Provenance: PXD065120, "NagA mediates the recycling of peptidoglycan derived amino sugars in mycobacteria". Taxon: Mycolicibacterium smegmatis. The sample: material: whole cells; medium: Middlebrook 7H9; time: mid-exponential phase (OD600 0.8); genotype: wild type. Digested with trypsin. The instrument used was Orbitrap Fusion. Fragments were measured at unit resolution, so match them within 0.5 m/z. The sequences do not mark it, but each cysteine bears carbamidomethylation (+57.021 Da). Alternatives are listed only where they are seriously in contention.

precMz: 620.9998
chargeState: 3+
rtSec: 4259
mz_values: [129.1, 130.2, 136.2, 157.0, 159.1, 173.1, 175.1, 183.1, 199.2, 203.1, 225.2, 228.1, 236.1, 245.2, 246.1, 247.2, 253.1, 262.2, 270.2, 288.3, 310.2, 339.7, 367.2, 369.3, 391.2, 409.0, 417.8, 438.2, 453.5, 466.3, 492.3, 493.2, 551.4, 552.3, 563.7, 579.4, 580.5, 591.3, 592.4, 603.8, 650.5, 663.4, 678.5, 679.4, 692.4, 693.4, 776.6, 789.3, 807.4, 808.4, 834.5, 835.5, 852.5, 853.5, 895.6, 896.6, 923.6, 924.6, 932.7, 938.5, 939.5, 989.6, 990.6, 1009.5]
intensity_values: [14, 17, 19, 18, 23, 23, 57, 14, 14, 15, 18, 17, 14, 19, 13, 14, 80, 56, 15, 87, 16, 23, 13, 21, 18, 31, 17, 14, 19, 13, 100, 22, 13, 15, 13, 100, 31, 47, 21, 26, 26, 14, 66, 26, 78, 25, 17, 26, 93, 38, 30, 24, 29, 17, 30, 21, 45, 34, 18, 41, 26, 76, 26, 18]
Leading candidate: LRVPLVSSAMDTVTESR
Probability correct: 0.99
Modified residues: none
Matched intensity: 57%
Cleavages seen: 14 of 16
Precursor neutral mass: 1859.978 Da
Order not fixed by the main ion series: L1-R2
Ion assignments:
m/z 175.1: y1
m/z 262.2: y2
m/z 391.2: y3
m/z 492.3: y4
m/z 591.3: y5
m/z 692.4: y6
m/z 807.4: y7
m/z 938.5: y8
m/z 1009.5: y9
m/z 270.2: b2
m/z 369.3: b3
m/z 466.3: b4
m/z 579.4: b5
m/z 678.5: b6
m/z 852.5: b8
m/z 923.6: b9
m/z 245.2: y2-NH3
m/z 417.8: b8-H2O^2
m/z 453.5: b9-H2O^2
m/z 551.4: a5
m/z 650.5: a6
m/z 493.2: y4 isotope
m/z 580.5: b5 isotope
m/z 679.4: b6 isotope
m/z 693.4: y6 isotope
m/z 808.4: y7 isotope
m/z 853.5: b8 isotope
m/z 924.6: b9 isotope
m/z 939.5: y8 isotope